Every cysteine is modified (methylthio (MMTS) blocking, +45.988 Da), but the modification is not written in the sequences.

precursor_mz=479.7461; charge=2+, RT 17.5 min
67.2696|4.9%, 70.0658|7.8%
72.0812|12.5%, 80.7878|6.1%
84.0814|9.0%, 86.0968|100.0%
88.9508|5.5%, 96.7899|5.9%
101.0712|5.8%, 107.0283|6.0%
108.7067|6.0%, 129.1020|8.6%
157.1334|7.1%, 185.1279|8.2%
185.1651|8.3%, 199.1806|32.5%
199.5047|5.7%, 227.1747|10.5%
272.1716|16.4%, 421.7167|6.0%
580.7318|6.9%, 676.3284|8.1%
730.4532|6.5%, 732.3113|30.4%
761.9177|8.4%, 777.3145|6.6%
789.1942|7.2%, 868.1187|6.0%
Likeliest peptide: LLSEDEPR, 70%
Peak annotations:
P immonium 70.0658
L/I immonium 86.0968
a2 199.1806
b2 227.1747
y2 272.1716
y6 732.3113

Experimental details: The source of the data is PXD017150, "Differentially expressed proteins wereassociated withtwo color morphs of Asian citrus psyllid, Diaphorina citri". The specimen is from Diaphorina citri. Digest: trypsin. Spectra were acquired on Q Exactive.